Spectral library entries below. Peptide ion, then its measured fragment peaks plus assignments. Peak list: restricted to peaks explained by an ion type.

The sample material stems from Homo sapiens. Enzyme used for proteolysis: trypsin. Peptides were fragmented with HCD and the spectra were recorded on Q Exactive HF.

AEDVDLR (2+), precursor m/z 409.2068
[102.055, 573] "E immonium"|[158.092, 154] "y1-NH3"|[173.092, 875] "a2"|[175.119, 999] "y1"|[201.088, 446] "b2"
[288.203, 997] "y2"|[403.230, 191] "y3"|[502.299, 202] "y4"|[617.325, 647] "y5"
Conf.: confident, 99%

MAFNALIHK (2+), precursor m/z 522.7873
[104.053, 310] "M immonium"|[110.072, 999] "H immonium"|[120.081, 902] "F immonium"|[129.102, 356] "y1-H2O"|[130.086, 253] "y1-NH3"
[147.113, 342] "y1"|[175.090, 369] "a2"|[203.085, 262] "b2"|[266.161, 108] "y2-H2O"|[284.172, 230] "y2"
[581.379, 87] "y5"|[695.421, 150] "y6"|[842.490, 182] "y7"|[913.528, 116] "y8"
Conf.: confident, 99%

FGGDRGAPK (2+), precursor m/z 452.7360
[120.081, 999] "F immonium"|[129.102, 351] "y1-H2O"|[130.086, 123] "y1-NH3"|[147.113, 245] "y1"|[205.097, 100] "b2"
[226.156, 99] "y2-H2O"|[244.165, 296] "y2"|[379.202, 128] "y8²⁺"|[661.306, 390] "b7"|[700.372, 138] "y7"
[757.393, 384] "y8"
Conf.: confident, 98%

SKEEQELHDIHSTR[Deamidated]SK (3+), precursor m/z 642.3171
[110.072, 123] "H immonium"|[129.102, 999] "y1-H2O"|[130.086, 54] "y1-NH3"|[147.113, 148] "y1"|[198.124, 73] "b2-H2O"
[216.134, 365] "b2"|[234.145, 306] "y2"|[327.167, 58] "b3-H2O"|[345.176, 71] "b3"|[548.747, 109] "b9²⁺"
[579.310, 53] "y5"|[636.642, 66] "precursor-NH3³⁺"|[716.366, 64] "y6"|[717.336, 56] "b12²⁺"|[846.891, 74] "y14-NH3²⁺"
[847.393, 83] "y14-NH3²⁺ M+1"|[855.408, 98] "y14²⁺"|[1096.485, 76] "b9"
Conf.: probable, 90%